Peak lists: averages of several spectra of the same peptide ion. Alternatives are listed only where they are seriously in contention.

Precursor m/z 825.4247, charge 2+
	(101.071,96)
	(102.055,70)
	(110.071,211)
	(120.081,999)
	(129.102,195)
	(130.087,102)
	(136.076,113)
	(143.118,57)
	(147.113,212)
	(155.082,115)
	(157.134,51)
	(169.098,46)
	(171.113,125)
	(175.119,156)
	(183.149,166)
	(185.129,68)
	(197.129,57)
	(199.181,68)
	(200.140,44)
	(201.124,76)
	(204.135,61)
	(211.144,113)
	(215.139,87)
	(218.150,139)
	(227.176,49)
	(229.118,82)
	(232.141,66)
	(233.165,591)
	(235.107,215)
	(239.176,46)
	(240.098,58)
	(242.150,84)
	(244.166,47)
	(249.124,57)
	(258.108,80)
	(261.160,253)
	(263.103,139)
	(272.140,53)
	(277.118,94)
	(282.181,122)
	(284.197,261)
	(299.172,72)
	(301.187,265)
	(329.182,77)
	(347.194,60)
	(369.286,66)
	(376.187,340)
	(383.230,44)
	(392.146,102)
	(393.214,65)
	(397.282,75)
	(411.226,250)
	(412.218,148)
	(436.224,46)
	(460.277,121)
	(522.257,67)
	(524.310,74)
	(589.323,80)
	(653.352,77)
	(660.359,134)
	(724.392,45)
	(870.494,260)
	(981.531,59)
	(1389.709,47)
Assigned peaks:
y1	147.11
y2	218.15
y3	347.19
y4	460.28
y5	589.32
y6	660.36
y8	870.49
b2	261.16
b3	376.19
y1-H2O	129.10
y1-NH3	130.09
y2-H2O	200.14
y2-NH3	201.12
y3-H2O	329.18
y9-NH3	981.53
a2	233.17
int(IA-CO)	157.13
int(PI-CO)	183.15
int(IA)	185.13
int(PI)	211.14
int(LD)	229.12
int(DF-CO)	235.11
int(EQ-H2O)	240.10
int(FE-CO)	249.12
int(EQ)	258.11
int(DF)	263.10
int(FE)	277.12
int(PIA)	282.18
int(DFE)	392.15
int(PIAE)	411.23
int(PIAEL)	524.31
int(PIAELE)	653.35
Imm-Q	101.07
Imm-E	102.06
Imm-F	120.08
Suggested sequence: FLDFEQPIAELEAK
Match probability: 0.99
Mods: none
Chemical formula: C77H116N16O24
Monoisotopic mass: 1648.8348 Da
Bond coverage: 9 of 13
Protein: Acetyl-coenzyme A carboxylase carboxyl transferase subunit alpha (accA, P0ABD5)
Position in protein: 5-18
Order taken from the database: F1-L2, F4-Q6, P7-I8

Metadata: Taxon: Escherichia coli. MS2 fragmentation method: HCD.